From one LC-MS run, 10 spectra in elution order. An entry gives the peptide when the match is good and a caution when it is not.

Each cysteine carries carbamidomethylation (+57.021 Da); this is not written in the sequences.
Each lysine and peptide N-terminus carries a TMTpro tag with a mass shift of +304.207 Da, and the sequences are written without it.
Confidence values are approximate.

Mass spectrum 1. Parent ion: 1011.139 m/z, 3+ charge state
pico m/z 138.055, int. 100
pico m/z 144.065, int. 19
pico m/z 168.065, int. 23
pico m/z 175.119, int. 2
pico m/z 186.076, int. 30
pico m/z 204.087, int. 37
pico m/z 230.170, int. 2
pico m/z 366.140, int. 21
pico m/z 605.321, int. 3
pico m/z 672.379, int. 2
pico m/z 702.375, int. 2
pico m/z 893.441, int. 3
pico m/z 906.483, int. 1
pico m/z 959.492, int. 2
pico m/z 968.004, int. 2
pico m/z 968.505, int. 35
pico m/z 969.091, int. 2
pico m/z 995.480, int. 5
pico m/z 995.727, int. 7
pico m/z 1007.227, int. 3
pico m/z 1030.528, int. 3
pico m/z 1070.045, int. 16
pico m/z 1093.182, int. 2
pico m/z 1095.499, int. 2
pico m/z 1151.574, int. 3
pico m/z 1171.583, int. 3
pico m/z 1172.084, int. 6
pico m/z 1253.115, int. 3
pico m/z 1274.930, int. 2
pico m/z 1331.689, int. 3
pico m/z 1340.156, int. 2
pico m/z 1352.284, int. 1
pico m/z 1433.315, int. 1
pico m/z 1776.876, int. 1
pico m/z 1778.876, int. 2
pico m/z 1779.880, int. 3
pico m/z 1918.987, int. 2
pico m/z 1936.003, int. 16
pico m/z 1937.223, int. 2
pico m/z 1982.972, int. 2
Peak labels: no assignments
Best hit: no reliable match

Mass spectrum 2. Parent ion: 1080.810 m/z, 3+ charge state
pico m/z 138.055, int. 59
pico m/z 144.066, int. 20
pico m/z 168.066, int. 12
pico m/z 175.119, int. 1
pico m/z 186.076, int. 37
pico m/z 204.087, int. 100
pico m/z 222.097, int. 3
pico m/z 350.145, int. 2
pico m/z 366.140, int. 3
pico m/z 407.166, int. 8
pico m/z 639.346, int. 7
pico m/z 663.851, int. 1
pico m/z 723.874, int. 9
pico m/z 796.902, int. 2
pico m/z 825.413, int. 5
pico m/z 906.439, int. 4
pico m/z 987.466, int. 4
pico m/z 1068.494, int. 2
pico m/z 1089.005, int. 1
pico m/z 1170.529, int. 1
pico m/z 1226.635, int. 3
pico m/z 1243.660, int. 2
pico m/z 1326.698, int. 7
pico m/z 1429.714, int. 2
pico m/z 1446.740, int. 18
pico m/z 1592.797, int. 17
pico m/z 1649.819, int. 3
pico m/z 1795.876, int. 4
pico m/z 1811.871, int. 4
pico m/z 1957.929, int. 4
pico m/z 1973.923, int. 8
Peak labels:
138.06: ox HexNAc fragment
144.07: ox HexNAc fragment
168.07: ox HexNAc-2H2O
175.12: y1
186.08: ox HexNAc-H2O
204.09: ox HexNAc
366.14: ox HexHexNAc
639.35: y5
723.87: Y1^2
796.90: Y1+Fuc^2
825.41: Y2^2
906.44: Y3^2
987.47: Y4^2
1068.49: Y5^2
1243.66: Y0
1446.74: Y1
1592.80: Y1+Fuc
1649.82: Y2
1795.88: Y2+Fuc
1811.87: Y3
1973.92: Y4
Best hit: ANDTSYIR plus an N-glycan near 1997 Da; its composition is open - 90%

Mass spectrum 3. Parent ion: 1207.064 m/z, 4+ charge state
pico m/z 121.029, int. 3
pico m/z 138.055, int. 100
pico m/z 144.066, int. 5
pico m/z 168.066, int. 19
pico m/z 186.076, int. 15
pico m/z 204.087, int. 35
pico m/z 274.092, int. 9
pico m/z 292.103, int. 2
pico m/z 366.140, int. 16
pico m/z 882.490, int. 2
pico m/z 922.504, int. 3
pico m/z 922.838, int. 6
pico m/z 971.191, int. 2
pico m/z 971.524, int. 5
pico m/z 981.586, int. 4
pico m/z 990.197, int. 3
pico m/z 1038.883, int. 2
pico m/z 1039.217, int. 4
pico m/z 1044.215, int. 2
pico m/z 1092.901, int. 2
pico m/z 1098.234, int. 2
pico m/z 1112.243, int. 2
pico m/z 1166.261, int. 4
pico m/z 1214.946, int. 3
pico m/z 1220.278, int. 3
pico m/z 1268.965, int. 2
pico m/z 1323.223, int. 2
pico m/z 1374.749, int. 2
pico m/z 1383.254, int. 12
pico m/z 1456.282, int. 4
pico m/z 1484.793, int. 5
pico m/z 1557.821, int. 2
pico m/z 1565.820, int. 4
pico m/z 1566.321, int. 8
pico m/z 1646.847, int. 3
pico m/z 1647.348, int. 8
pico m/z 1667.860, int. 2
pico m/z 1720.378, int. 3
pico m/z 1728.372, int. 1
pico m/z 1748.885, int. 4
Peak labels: no assignments
Best hit: not identified

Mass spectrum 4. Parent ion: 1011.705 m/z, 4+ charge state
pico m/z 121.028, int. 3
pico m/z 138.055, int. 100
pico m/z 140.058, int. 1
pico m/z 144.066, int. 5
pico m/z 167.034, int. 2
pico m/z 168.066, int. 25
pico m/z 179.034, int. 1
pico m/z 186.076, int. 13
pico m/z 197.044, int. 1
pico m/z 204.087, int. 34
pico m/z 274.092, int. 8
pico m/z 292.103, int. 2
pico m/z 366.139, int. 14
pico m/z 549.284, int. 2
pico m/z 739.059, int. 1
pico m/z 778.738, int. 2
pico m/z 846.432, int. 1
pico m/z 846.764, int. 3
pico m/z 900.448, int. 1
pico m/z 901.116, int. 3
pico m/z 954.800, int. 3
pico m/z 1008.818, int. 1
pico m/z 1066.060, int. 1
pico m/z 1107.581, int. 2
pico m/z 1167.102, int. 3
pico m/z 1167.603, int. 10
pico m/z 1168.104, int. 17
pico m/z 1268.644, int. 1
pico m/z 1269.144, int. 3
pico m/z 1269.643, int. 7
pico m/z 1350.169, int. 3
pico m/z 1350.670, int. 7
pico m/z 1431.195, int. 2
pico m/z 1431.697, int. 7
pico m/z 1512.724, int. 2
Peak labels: no assignments
Best hit: unknown

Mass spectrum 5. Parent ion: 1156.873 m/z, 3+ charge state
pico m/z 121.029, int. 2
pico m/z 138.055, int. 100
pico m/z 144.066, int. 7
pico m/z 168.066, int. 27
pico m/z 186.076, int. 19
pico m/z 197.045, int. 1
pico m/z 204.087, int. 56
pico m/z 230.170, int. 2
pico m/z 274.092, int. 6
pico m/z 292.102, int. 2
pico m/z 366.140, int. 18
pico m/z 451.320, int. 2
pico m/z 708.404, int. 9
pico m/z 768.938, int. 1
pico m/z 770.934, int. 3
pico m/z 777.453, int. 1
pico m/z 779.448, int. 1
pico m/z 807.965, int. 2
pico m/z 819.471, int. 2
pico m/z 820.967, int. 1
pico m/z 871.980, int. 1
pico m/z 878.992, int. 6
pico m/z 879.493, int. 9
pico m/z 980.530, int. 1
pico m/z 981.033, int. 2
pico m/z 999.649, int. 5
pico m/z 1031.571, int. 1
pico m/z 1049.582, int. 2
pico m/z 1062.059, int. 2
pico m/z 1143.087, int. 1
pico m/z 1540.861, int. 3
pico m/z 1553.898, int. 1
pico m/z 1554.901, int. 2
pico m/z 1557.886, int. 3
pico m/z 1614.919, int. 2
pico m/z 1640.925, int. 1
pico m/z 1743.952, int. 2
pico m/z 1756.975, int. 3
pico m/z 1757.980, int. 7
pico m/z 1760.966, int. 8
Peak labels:
138.06: ox HexNAc fragment
144.07: ox HexNAc fragment
168.07: ox HexNAc-2H2O
186.08: ox HexNAc-H2O
204.09: ox HexNAc
366.14: ox HexHexNAc
451.32: y1
708.40: y3
777.45: Y0^2
878.99: Y1^2
879.49: Y1^2+i
980.53: Y2^2
981.03: Y2^2+i
1553.90: Y0
1756.98: Y1
1757.98: Y1+i
Best hit: GGNVTLPCK carrying about 1915 Da of N-glycan of unsettled composition - 90%

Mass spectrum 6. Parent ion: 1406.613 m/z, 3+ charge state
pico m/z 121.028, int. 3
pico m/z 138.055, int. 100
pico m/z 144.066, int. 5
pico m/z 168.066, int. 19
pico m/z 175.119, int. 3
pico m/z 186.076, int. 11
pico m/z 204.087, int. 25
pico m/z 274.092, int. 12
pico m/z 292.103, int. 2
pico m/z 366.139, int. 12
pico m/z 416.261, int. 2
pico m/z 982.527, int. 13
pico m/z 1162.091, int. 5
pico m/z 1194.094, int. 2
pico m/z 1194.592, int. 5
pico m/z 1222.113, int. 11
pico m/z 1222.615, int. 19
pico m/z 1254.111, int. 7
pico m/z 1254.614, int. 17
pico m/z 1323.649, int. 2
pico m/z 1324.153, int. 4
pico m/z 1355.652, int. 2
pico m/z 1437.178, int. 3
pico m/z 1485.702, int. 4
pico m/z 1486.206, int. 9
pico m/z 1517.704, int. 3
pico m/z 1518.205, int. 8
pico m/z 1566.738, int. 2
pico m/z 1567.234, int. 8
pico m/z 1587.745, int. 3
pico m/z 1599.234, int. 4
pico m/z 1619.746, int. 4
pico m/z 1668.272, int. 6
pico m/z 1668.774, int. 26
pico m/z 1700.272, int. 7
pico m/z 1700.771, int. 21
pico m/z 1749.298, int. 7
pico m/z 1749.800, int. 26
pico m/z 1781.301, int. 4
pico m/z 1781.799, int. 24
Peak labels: no assignments
Best hit: no confident match

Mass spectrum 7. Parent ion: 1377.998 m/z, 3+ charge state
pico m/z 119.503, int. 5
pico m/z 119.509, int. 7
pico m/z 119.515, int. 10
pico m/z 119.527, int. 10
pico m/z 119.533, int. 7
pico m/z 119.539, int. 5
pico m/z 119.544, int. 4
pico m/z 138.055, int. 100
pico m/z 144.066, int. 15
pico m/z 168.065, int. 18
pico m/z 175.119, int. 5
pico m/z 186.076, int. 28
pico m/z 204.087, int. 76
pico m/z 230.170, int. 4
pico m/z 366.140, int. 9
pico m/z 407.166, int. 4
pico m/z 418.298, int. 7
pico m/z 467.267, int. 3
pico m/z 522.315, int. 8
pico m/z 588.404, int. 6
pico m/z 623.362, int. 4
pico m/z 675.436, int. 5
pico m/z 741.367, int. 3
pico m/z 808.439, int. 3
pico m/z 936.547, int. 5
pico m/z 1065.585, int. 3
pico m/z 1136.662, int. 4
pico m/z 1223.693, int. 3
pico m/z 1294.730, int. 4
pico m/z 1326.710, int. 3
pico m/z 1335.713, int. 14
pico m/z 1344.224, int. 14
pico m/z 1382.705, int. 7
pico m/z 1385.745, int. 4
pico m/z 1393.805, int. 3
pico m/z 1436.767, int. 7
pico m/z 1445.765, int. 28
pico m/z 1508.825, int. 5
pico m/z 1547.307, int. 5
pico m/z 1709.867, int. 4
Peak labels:
138.06: ox HexNAc fragment
144.07: ox HexNAc fragment
168.07: ox HexNAc-2H2O
175.12: y1
186.08: ox HexNAc-H2O
204.09: ox HexNAc
366.14: ox HexHexNAc
418.30: b1
522.32: y4
588.40: b3
623.36: y5
675.44: b4
808.44: y7
936.55: b6
1065.59: y10
1136.66: b8
1223.69: b9
1294.73: b10
1344.22: Y0^2
1393.81: b11
1445.77: Y1^2
1508.83: b12
1547.31: Y2^2
Best hit: LGLSFNSISAVDN[+1444.5339]GSLANTPHLR - 90%

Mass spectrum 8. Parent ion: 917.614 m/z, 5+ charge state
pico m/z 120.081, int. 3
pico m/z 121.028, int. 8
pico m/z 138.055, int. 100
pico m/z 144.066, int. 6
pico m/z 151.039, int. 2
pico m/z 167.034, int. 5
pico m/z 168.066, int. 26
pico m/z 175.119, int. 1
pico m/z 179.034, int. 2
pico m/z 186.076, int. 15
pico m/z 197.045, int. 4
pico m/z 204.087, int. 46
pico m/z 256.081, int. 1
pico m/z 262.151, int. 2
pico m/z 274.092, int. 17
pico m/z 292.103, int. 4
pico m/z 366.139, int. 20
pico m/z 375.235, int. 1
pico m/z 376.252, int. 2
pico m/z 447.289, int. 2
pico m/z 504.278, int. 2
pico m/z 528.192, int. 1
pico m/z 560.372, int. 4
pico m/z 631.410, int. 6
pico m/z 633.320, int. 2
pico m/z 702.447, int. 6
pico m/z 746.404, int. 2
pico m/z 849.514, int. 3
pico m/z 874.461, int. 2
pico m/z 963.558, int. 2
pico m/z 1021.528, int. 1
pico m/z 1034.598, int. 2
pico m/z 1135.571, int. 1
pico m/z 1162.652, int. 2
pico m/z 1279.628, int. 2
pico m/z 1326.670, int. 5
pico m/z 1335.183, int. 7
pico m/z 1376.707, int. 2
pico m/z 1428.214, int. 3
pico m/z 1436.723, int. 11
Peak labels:
120.08: immonium F
138.06: ox HexNAc fragment
144.07: ox HexNAc fragment
168.07: ox HexNAc-2H2O
175.12: y1
186.08: ox HexNAc-H2O
204.09: ox HexNAc
262.15: y2
274.09: ox NeuAc-H2O
292.10: ox NeuAc
366.14: ox HexHexNAc
375.24: y3
376.25: b1
447.29: b2
504.28: y4
528.19: ox Hex2HexNAc
560.37: b3
631.41: b4
633.32: y5
702.45: b5
746.40: y6
849.51: b6
874.46: y7
963.56: b7
1021.53: y8
1034.60: b8
1135.57: y9
1162.65: b9
1279.63: y11
1335.18: Y0^2
1436.72: Y1^2
Best hit: AALAAFNAQNN[+1913.6770]GSNFQLEEISR picked at isotope +1 - 90%

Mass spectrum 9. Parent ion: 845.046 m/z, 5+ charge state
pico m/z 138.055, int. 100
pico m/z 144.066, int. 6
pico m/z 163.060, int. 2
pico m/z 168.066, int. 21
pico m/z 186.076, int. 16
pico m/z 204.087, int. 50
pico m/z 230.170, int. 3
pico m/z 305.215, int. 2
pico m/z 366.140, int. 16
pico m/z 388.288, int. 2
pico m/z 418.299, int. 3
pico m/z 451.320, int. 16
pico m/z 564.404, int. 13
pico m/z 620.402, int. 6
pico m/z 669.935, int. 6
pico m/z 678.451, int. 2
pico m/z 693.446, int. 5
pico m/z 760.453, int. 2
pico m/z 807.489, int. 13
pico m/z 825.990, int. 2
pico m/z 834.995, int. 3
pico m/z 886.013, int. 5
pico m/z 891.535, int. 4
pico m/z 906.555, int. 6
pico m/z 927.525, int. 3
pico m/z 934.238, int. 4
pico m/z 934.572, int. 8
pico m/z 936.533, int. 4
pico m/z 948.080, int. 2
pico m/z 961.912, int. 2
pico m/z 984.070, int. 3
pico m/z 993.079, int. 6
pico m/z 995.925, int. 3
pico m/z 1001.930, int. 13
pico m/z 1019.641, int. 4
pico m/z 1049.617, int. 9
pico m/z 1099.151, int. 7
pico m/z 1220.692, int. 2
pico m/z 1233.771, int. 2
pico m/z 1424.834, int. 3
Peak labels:
138.06: ox HexNAc fragment
144.07: ox HexNAc fragment
168.07: ox HexNAc-2H2O
186.08: ox HexNAc-H2O
204.09: ox HexNAc
305.22: cleaved tag
366.14: ox HexHexNAc
418.30: b1
451.32: y1
564.40: y2
620.40: b5^2
669.94: b6^2
678.45: b3
693.45: y3
807.49: y4
825.99: b9-H2O^2
835.00: b9^2
891.54: b10^2
906.56: y5
934.24: Y0^3
934.57: Y0^3+i
948.08: b11^2
1001.93: Y1^3
1019.64: y6
1233.77: y8
Best hit: IFLKEVNDTLLVNELK with an N-glycan of about 1419 Da, composition not settled, taking the precursor as the M+1 isotope peak - 90%

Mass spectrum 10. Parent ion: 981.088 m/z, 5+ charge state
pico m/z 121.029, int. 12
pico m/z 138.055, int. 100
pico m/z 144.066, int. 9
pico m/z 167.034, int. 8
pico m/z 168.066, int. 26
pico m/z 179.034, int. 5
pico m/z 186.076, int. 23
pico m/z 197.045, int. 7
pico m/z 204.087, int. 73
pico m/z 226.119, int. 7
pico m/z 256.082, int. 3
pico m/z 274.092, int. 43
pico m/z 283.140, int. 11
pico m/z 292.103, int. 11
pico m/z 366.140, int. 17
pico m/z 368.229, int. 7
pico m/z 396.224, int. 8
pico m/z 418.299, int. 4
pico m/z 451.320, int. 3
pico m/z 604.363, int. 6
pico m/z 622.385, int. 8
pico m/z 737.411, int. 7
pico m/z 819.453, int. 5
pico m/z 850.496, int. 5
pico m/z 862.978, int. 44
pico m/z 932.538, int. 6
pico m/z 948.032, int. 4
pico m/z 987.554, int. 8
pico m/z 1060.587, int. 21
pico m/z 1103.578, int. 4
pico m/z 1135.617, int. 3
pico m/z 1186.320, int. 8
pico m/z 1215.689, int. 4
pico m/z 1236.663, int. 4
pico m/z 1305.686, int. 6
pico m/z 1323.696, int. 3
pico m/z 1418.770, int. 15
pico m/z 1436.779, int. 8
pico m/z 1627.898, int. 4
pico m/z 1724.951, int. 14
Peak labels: no assignments
Best hit: no peptide assigned

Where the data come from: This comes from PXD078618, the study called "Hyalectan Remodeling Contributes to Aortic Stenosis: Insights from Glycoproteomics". Species of origin: Homo sapiens. Sample details: material: aortic valve leaflet; extract: guanidine HCl extract, glycopeptide enriched (HILIC-Z); multiplexed groups: control valve, noncalcified and calcified regions of diseased valve, pooled reference. Cleaved with trypsin. How were the spectra acquired? On Orbitrap Ascend, using HCD.